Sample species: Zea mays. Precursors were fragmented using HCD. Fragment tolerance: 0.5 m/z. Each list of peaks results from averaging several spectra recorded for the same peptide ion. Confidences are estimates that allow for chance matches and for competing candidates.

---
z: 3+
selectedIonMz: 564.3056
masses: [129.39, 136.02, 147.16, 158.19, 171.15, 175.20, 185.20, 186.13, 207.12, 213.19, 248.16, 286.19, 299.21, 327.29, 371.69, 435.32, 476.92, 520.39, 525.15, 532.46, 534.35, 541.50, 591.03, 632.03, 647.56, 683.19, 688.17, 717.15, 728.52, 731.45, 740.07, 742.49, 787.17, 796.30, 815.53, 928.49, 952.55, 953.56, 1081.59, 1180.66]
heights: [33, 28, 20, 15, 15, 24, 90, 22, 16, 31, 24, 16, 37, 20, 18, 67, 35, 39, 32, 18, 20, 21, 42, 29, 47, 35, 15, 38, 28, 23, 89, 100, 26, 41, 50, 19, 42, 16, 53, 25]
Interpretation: VINALVEHSGHVPYR - 99%
Molecular formula: C76H119N23O21 | Calculated mass: 1689.8951 Da | Share of listed intensity explained: 64%
Annotation:
* 136.02 = imm Y
* 158.19 = y1-NH3
* 175.20 = y1
* 185.20 = a2
* 213.19 = b2
* 299.21 = a3
* 327.29 = b3
* 435.32 = y3
* 476.92 = y8 2+
* 532.46 = y9-H2O 2+
* 534.35 = y4
* 541.50 = y9 2+
* 591.03 = y10 2+
* 647.56 = y11 2+
* 683.19 = y12 2+
* 728.52 = y6
* 740.07 = y13 2+
* 796.30 = y14 2+
* 815.53 = y7
* 952.55 = y8
* 953.56 = y8 isotope
* 1081.59 = y9
* 1180.66 = y10